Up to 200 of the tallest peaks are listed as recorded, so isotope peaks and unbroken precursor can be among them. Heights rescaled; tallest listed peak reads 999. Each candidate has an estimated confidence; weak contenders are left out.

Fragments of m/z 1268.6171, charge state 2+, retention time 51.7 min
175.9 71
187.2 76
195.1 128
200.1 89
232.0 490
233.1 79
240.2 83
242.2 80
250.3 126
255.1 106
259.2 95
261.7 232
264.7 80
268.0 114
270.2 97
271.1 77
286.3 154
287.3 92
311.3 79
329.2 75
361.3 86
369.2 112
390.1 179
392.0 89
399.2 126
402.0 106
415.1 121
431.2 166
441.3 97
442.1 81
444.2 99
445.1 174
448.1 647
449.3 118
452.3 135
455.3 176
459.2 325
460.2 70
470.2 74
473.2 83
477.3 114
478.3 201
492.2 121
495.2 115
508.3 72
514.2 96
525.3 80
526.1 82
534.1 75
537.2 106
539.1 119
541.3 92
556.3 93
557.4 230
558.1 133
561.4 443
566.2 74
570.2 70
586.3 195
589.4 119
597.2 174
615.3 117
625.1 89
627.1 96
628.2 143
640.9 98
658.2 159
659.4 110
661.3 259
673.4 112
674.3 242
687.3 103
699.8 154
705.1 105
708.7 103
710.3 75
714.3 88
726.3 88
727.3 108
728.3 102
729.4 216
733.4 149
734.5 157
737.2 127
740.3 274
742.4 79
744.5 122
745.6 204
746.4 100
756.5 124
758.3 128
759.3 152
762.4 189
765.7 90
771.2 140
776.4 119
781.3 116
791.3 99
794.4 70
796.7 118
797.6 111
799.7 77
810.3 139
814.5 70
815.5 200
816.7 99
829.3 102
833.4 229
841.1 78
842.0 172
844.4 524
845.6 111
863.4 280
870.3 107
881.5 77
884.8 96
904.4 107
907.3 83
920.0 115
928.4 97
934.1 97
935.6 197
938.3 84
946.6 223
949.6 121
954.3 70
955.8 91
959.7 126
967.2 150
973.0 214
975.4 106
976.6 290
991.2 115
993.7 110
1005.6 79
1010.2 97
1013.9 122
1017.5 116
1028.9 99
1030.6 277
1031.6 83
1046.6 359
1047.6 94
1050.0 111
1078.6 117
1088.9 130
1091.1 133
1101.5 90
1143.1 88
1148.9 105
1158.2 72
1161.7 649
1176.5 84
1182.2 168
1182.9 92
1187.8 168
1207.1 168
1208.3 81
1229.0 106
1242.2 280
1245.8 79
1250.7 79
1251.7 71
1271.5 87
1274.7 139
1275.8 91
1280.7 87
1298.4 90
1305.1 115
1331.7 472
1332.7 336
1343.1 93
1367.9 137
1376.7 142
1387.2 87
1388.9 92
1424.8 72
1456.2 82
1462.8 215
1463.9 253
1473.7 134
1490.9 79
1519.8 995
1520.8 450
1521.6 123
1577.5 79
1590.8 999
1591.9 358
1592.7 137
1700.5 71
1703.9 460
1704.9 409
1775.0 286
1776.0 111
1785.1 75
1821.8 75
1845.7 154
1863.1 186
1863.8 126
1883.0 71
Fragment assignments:
232.0 y2 +GR
448.1 y4 +TD
561.4 y5 +I
674.3 y6 +L
745.6 y7 +A
844.4 y8 +V
1046.6 y10 +SD
1161.7 y11 +D
1274.7 y12 +L
1331.7 y13 +G
1462.8 y14 +M
1519.8 y15 +G
1590.8 y16 +A
1703.9 y17 +I
1775.0 y18 +A
390.1 b3 +EM(+15.99)L
477.3 b4 +S
762.4 b7 +PTS
833.4 b8 +A
946.6 b9 +I
1017.5 b10 +A
1490.9 b15
329.2 y3-H2O
431.2 y4-NH3
259.2 b2-H2O
459.2 b4-H2O
556.3 b5-H2O
744.5 b7-H2O
928.4 b9-H2O
460.2 b4-H2O isotope
845.6 y8 isotope
1047.6 y10 isotope
1275.8 y12 isotope
1332.7 y13 isotope
1520.8 y15 isotope
1591.9 y16 isotope
1704.9 y17 isotope
1776.0 y18 isotope
Candidate peptides:
* EM(+15.99)LSPTSAIAGMGLDSDVALITDGR - 0.99
Mods: oxidation on M2
Chemical formula: C105H178N28O40S2
Calculated monoisotopic mass: 2535.2197 Da
Mass error: -0.0 ppm
Bonds covered: 17 of 24
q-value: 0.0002
Order not fixed by the main ion series: E1-L3, P5-S7, S16-D17, T22-D23, G24-R25

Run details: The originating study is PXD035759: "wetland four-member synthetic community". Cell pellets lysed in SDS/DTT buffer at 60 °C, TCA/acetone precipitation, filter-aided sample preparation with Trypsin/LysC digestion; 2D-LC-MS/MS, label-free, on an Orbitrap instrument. The sample: organism: Ruminiclostridium cellulolyticum + Desulfovibrio vulgaris + Methanospirillum hungatei + Methanosaeta concilii; strain: H10 + Hildenborough + JF-1 + GP6; material: cells (quad-culture cell pellet); medium: modified VM medium with 10 g/L cellulose. Cleaved with trypsin. Peptides were fragmented with HCD and the spectra were recorded on LTQ Orbitrap Elite. Fragments were measured at unit resolution, so match them within 0.5 m/z.